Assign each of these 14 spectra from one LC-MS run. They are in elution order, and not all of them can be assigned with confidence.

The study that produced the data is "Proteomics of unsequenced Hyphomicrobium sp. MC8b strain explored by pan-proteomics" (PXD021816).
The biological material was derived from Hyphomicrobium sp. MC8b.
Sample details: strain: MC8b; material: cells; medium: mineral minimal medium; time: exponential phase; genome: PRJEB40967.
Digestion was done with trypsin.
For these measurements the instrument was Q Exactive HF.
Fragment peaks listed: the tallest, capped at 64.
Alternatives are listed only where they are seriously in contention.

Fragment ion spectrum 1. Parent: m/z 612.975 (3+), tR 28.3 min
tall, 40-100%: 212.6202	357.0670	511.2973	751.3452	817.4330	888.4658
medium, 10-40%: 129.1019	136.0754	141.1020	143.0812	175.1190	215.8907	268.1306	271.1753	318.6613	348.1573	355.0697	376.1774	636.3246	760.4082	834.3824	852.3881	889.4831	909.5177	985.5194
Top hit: HRQVDDTPAGGGAGMVLR
P(correct): 90%
Modifications: none; Elemental formula: C75H125N27O25S; Theoretical neutral mass: 1835.9061 Da; Precursor neutral mass: 1835.903 Da
Annotated peaks:
175.1190  y1
271.1753  y2-NH3
318.6613  b5^2
376.1774  b6^2
636.3246  b5
751.3452  b6
760.4082  y8
817.4330  y9
834.3824  b7-H2O
852.3881  b7
888.4658  y10
985.5194  y11

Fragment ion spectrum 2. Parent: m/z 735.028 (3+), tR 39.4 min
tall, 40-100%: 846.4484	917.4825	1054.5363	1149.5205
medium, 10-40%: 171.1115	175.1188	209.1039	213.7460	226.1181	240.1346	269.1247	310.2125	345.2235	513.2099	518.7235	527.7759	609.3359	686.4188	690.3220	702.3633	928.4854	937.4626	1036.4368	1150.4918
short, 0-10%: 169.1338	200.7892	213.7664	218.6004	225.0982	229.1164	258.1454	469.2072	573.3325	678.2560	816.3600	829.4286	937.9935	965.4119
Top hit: GGSESHHSSVAIHAC[Carbamidomethyl]LVEGLR
P(correct): 90%
Modifications: carbamidomethylation on C15; Elemental formula: C91H147N31O31S; Theoretical neutral mass: 2202.0600 Da; Precursor neutral mass: 2202.062 Da
Annotated peaks:
171.1115  internal VA
175.1188  y1
209.1039  internal HA
225.0982  internal SH
229.1164  internal VE
240.1346  internal SVA-H2O
258.1454  internal SVA
345.2235  y3
518.7235  b11^2
527.7759  y9^2
573.3325  y5
686.4188  y6
829.4286  y7-NH3
846.4484  y7
917.4825  y8
965.4119  b10
1036.4368  b11
1054.5363  y9
1149.5205  b12

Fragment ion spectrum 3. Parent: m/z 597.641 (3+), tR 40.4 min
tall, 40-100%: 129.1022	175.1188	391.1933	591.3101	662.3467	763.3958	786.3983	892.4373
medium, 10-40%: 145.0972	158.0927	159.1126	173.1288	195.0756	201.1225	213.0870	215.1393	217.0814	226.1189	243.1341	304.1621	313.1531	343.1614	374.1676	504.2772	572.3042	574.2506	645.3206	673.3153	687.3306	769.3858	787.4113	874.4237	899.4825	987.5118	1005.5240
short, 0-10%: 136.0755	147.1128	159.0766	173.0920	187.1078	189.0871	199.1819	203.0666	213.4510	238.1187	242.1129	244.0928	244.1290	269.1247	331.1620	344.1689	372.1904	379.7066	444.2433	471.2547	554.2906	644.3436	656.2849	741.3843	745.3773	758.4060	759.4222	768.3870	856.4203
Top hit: ISDKQDVLETASISER
P(correct): 99%
Modifications: none; Elemental formula: C74H127N21O30; Theoretical neutral mass: 1789.9058 Da; Source protein: Lon protease (lon, N0BBD3); Residues: 183-198; Precursor neutral mass: 1789.901 Da
Annotated peaks:
145.0972  internal TA-CO
158.0927  y1-NH3
159.0766  internal AS
173.0920  internal TA
173.1288  a2
175.1188  y1
189.0871  internal SE-CO
201.1225  b2
203.0666  internal SD
215.1393  internal LE-CO
217.0814  internal SE
243.1341  internal LE
244.0928  internal QD
244.1290  y4-NH3^2
304.1621  y2
313.1531  internal SDK-H2O
331.1620  internal SDK
343.1614  internal QDV
344.1689  b6^2
372.1904  internal DKQ
374.1676  y3-NH3
391.1933  y3
444.2433  b4
471.2547  internal KQDV
504.2772  y4
554.2906  b5-H2O
572.3042  b5
591.3101  y5
645.3206  y6-NH3
662.3467  y6
687.3306  b6
745.3773  y7-H2O
758.4060  a7
763.3958  y7
768.3870  b7-H2O
786.3983  b7
874.4237  y8-H2O
892.4373  y8
899.4825  b8
987.5118  y9-H2O
1005.5240  y9

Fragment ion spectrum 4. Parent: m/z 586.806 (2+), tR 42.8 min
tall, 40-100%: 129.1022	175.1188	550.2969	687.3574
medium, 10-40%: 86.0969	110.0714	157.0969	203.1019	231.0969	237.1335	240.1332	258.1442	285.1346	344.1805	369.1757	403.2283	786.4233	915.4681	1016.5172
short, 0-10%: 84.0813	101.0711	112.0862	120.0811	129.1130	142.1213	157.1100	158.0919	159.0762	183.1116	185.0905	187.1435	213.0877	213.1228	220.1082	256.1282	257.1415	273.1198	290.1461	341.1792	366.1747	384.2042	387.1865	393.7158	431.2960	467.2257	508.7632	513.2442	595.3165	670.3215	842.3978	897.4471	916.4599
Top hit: GVTEVHFLDR
P(correct): 99%
Modifications: none; Elemental formula: C52H81N15O16; Theoretical neutral mass: 1171.5986 Da; Source protein: DNA gyrase subunit B (gyrB, N0AYI5); Residues: 681-690; Precursor neutral mass: 1171.597 Da
Annotated peaks:
86.0969  imm. L/I
110.0714  imm. H
112.0862  imm. R-NH3
120.0811  imm. F
129.1022  a2
129.1130  imm. R
157.0969  b2
157.1100  y1-H2O
158.0919  y1-NH3
175.1188  y1
203.1019  internal TE-CO
213.0877  internal TE-H2O
231.0969  internal TE
237.1335  internal VH
240.1332  b3-H2O
257.1415  internal HF-CO
258.1442  b3
273.1198  y2-NH3
285.1346  internal HF
290.1461  y2
344.1805  y5^2
366.1747  internal EVH
369.1757  b4-H2O
384.2042  internal VHF
387.1865  b4
393.7158  y6^2
403.2283  y3
467.2257  internal TEVH
508.7632  y8^2
513.2442  internal EVHF
550.2969  y4
687.3574  y5
786.4233  y6
897.4471  y7-H2O
915.4681  y7
1016.5172  y8

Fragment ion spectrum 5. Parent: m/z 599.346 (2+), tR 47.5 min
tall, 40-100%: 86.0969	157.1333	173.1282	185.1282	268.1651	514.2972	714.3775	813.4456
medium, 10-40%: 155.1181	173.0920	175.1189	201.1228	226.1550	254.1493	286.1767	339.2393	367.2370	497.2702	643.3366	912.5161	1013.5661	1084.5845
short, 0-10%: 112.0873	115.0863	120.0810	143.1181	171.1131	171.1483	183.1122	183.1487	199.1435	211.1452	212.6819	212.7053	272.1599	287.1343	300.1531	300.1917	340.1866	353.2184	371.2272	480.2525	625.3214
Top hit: IATVVAEPLER
P(correct): 99%
Modifications: none; Elemental formula: C53H92N14O17; Theoretical neutral mass: 1196.6765 Da; Precursor neutral mass: 1196.677 Da
Annotated peaks:
86.0969  imm. L/I
112.0873  imm. R-NH3
143.1181  internal VA-CO
157.1333  a2
171.1131  internal VA
171.1483  internal VV-CO
173.0920  internal AT
173.1282  internal TV-CO
175.1189  y1
183.1122  internal TV-H2O
183.1487  internal PL-CO
185.1282  b2
199.1435  internal VV
201.1228  internal TV
211.1452  internal PL
254.1493  internal ATV-H2O
268.1651  b3-H2O
272.1599  internal ATV
286.1767  b3
287.1343  y2-NH3
300.1531  internal VAE
300.1917  internal TVV
340.1866  internal EPL
367.2370  b4-H2O
371.2272  internal ATVV
497.2702  y4-NH3
514.2972  y4
643.3366  y5
714.3775  y6
813.4456  y7
912.5161  y8
1013.5661  y9

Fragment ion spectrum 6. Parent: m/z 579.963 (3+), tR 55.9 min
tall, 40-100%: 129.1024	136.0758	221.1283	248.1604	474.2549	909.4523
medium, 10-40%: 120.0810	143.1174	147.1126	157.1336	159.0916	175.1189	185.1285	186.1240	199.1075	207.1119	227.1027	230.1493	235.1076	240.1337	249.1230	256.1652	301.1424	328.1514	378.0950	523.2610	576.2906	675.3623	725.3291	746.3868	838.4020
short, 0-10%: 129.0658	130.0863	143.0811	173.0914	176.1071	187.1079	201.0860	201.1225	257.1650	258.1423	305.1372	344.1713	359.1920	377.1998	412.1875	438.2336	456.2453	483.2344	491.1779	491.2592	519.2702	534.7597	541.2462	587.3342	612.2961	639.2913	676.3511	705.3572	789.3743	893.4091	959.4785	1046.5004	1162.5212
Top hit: AGISFGKDDM[Oxidation]LIPETK
P(correct): 90%
Modifications: oxidation on M10; Elemental formula: C76H124N18O26S; Theoretical neutral mass: 1736.8655 Da; Source protein: DNA-directed RNA polymerase subunit beta' (rpoC, A0A1I7ND08); Residues: 634-649; Precursor neutral mass: 1736.867 Da
Annotated peaks:
120.0810  imm. F
129.0658  b2
129.1024  y1-H2O
130.0863  y1-NH3
147.1126  y1
230.1493  y2-H2O
240.1337  internal GIS-H2O
248.1604  y2
258.1423  internal GIS
328.1514  internal PET
359.1920  y3-H2O
377.1998  y3
378.0950  internal DDM[Oxidation]
456.2453  y4-H2O
474.2549  y4
491.1779  internal DDM[Oxidation]L
587.3342  y5
705.3572  y12^2

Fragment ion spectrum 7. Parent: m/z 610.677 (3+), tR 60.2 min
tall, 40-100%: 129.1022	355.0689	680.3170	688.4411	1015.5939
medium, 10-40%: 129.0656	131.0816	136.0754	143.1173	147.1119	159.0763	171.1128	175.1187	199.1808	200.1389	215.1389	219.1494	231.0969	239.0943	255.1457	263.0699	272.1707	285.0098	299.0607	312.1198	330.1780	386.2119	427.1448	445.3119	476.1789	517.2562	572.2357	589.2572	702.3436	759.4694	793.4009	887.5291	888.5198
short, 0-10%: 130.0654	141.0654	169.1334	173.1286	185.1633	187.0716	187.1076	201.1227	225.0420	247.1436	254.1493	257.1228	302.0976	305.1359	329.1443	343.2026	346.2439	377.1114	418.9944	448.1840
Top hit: M[Oxidation]DNVLIIGAGAAGSVVAKK
P(correct): 99%
Modifications: oxidation on M1; Elemental formula: C79H140N22O25S; Theoretical neutral mass: 1829.0081 Da; Precursor neutral mass: 1829.009 Da
Annotated peaks:
129.1022  y1-H2O
147.1119  y1
257.1228  internal GAGA
263.0699  b2
329.1443  internal DNV
346.2439  y3
377.1114  b3
445.3119  y4
448.1840  a4
476.1789  b4
572.2357  b5-NH3
589.2572  b5
688.4411  y7
702.3436  b6
759.4694  y8
887.5291  y10
1015.5939  y12

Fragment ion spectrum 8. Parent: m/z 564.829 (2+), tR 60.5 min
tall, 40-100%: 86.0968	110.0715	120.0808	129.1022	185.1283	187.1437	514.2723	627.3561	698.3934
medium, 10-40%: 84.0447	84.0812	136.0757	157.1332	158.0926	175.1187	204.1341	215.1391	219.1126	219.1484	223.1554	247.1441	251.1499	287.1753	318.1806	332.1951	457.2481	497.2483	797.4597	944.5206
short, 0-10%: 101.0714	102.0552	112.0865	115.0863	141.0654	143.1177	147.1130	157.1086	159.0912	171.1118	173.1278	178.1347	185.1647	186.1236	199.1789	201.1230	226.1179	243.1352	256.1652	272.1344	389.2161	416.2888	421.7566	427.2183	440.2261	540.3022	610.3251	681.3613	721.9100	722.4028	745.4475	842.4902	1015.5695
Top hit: IAFVALGPANR
P(correct): 99%
Modifications: none; Elemental formula: C52H85N15O13; Theoretical neutral mass: 1127.6451 Da; Source protein: 40-residue YVTN family beta-propeller repeat protein (HYPDE_31343, N0B4L4); Residues: 270-280; Precursor neutral mass: 1127.643 Da
Annotated peaks:
86.0968  imm. L/I
112.0865  imm. R-NH3
120.0808  imm. F
143.1177  internal VA-CO
157.1086  y1-H2O
157.1332  a2
158.0926  y1-NH3
171.1118  internal VA
175.1187  y1
185.1283  b2
219.1126  internal AF
219.1484  internal FV-CO
226.1179  internal GPA
247.1441  internal FV
272.1344  y2-NH3
318.1806  internal AFV
332.1951  b3
389.2161  internal AFVA
440.2261  y4-NH3
457.2481  y4
497.2483  y5-NH3
514.2723  y5
610.3251  y6-NH3
627.3561  y6
681.3613  y7-NH3
698.3934  y7
797.4597  y8
944.5206  y9
1015.5695  y10

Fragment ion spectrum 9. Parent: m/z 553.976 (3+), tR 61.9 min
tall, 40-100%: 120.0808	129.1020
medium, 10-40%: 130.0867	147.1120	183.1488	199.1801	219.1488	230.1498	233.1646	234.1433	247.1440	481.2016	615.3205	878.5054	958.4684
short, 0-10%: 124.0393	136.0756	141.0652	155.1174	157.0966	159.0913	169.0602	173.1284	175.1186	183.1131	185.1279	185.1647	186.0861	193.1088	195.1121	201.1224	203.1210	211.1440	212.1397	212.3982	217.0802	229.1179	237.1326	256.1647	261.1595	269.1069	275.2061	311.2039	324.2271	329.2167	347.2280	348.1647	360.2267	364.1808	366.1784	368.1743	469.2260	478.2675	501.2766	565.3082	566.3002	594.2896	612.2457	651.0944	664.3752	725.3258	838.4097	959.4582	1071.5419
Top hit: TKVFLIDEVHMLSK
P(correct): 50%
Other candidates: TKVFIIDEVHMLSK (50%)
Precursor neutral mass: 1658.906 Da
Annotated peaks under the best match:
120.0808  imm. F
129.1020  y1-H2O
130.0867  y1-NH3
147.1120  y1
212.1397  b2-H2O
230.1498  b2
234.1433  y2
311.2039  b3-H2O
329.2167  b3
347.2280  y3
348.1647  internal EVH-H2O
360.2267  internal VFL
366.1784  internal EVH
368.1743  internal VHM
478.2675  y4
481.2016  internal DEVH
615.3205  y5
958.4684  y8
1071.5419  y9

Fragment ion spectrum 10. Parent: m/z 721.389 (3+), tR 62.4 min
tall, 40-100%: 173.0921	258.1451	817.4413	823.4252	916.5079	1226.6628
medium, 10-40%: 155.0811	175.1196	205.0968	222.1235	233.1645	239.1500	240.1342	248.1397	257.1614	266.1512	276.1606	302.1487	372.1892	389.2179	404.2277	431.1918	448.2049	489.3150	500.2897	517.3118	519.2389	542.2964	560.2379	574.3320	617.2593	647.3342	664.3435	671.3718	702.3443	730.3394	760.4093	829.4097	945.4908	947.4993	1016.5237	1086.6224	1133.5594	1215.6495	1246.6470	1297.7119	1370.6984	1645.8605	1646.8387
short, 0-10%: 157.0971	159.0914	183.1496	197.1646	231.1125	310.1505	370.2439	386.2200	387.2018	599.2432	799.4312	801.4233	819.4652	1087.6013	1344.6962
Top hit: KQFIPGFEEGLVGLKAGDEK
P(correct): 99%
Modifications: none; Elemental formula: C99H156N24O30; Theoretical neutral mass: 2161.1419 Da; Source protein: Trigger factor (tig, A0A1I7NGF0); Residues: 202-221; Precursor neutral mass: 2161.145 Da
Annotated peaks:
155.0811  internal PG
157.0971  internal VG
205.0968  internal GF
239.1500  b2-H2O
240.1342  b2-NH3
257.1614  b2
258.1451  y2-H2O
276.1606  y2
302.1487  internal PGF
370.2439  internal GLKA
372.1892  internal KAGD
386.2200  b3-H2O
387.2018  b3-NH3
389.2179  internal QFI
404.2277  b3
431.1918  internal PGFE
448.2049  y4
489.3150  a4
500.2897  b4-NH3
517.3118  b4
519.2389  y5
560.2379  internal PGFEE
617.2593  internal PGFEEG
647.3342  y6
760.4093  y7
799.4312  y8-H2O
801.4233  b7-NH3
817.4413  y8
823.4252  y16^2
916.5079  y9
947.4993  b8
1086.6224  y11
1133.5594  b10
1215.6495  y12
1246.6470  b11
1344.6962  y13
1645.8605  y16

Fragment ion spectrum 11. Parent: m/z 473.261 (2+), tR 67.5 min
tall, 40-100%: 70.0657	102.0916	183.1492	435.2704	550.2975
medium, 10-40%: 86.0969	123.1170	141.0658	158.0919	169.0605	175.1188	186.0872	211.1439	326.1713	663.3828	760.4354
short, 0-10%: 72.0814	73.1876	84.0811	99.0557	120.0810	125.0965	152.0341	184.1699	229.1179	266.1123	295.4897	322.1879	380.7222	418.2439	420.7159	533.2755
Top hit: ANPIDLFR
P(correct): 50%
Other candidates: ANPLDLFR (50%)
Precursor neutral mass: 944.507 Da
Annotated peaks under the best match:
70.0657  imm. P
86.0969  imm. L/I
120.0810  imm. F
158.0919  a2
169.0605  b2-NH3
175.1188  y1
183.1492  internal PI-CO
186.0872  b2
211.1439  internal PI
229.1179  internal ID
266.1123  b3-NH3
322.1879  y2
326.1713  internal PID
380.7222  y6^2
418.2439  y3-NH3
435.2704  y3
533.2755  y4-NH3
550.2975  y4
663.3828  y5
760.4354  y6

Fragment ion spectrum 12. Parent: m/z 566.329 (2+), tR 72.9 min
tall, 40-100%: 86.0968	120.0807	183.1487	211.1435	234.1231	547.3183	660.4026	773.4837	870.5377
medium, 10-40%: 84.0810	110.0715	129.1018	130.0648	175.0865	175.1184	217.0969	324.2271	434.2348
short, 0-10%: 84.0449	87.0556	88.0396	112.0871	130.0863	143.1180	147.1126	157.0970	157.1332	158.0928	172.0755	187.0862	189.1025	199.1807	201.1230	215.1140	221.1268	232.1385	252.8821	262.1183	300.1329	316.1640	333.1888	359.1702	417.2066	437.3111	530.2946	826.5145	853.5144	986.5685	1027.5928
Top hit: NFPLILTTGR
P(correct): 99%
Modifications: none; Elemental formula: C52H86N14O14; Theoretical neutral mass: 1130.6448 Da; Precursor neutral mass: 1130.643 Da
Annotated peaks:
86.0968  imm. L/I
87.0556  a1
112.0871  imm. R-NH3
120.0807  imm. F
158.0928  y1-NH3
175.1184  y1
183.1487  internal PL-CO
211.1435  internal PL
215.1140  y2-NH3
232.1385  y2
234.1231  a2
262.1183  b2
316.1640  y3-NH3
324.2271  internal PLI
333.1888  y3
359.1702  b3
417.2066  y4-NH3
434.2348  y4
437.3111  internal PLIL
530.2946  y5-NH3
547.3183  y5
660.4026  y6
773.4837  y7
853.5144  y8-NH3
870.5377  y8

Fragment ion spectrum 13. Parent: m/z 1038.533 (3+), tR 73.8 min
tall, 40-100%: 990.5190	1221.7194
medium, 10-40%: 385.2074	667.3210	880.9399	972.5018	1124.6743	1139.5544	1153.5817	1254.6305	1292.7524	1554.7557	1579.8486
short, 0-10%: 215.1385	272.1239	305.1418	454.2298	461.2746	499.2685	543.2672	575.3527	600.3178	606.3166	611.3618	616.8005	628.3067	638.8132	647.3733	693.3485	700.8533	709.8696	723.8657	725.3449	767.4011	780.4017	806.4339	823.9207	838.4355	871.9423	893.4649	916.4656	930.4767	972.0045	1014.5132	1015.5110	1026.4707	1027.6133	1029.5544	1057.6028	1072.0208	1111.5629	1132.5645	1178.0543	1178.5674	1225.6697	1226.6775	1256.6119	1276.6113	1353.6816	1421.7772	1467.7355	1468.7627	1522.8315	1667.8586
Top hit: TLFHEFGHGLHGLLSNVTYPSISGTSVSR
P(correct): 99%
Modifications: none; Elemental formula: C140H213N39O42; Theoretical neutral mass: 3112.5730 Da; Source protein: Peptidyl-dipeptidase Dcp (SAMN04488557_3270, A0A1I7NSJ6); Residues: 480-508; Precursor neutral mass: 3112.577 Da
Annotated peaks:
215.1385  b2
385.2074  internal PSIS
499.2685  b4
606.3166  y6
628.3067  b5
638.8132  b11^2
667.3210  b12^2
693.3485  y7
723.8657  b13^2
780.4017  b14^2
806.4339  y8
823.9207  b15^2
871.9423  b16-H2O^2
880.9399  b16^2
893.4649  y9
930.4767  b17^2
972.0045  b18-H2O^2
972.5018  y10-H2O
990.5190  y10
1026.4707  b9
1111.5629  a10
1139.5544  b10
1153.5817  y11
1254.6305  y12
1276.6113  b11
1353.6816  y13
1467.7355  y14
1554.7557  y15
1667.8586  y16

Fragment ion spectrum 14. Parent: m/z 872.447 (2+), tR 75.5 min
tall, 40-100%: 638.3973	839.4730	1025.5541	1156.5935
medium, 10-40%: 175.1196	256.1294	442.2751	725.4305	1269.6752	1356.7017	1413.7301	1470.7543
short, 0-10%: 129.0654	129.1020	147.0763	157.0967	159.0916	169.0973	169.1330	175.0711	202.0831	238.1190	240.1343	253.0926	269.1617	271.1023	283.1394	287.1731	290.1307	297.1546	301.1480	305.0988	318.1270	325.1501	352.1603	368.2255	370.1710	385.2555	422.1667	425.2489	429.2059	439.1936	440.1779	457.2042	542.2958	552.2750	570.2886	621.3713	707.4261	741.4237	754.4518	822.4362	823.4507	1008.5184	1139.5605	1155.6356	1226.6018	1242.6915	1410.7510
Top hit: SSVGGSLMWNSPVGPLR
P(correct): 99%
Modifications: none; Elemental formula: C76H122N22O23S; Theoretical neutral mass: 1742.8774 Da; Source protein: Outer membrane protein assembly factor BamA (bamA, A0A1I7NFZ1); Residues: 753-769; Precursor neutral mass: 1742.879 Da
Annotated peaks:
129.1020  internal VG-CO
147.0763  a2
157.0967  internal VG
159.0916  imm. W
175.0711  b2
175.1196  y1
202.0831  internal NS
256.1294  b3-H2O
290.1307  internal MW-CO
301.1480  internal SVGG
318.1270  internal MW
368.2255  y3-NH3
370.1710  b5-H2O
385.2555  y3
425.2489  y4-NH3
442.2751  y4
457.2042  b6-H2O
570.2886  b7-H2O
621.3713  y6-NH3
638.3973  y6
707.4261  y7-H2O
725.4305  y7
839.4730  y8
1008.5184  y9-NH3
1025.5541  y9
1139.5605  y10-NH3
1156.5935  y10
1269.6752  y11
1356.7017  y12
1413.7301  y13
1470.7543  y14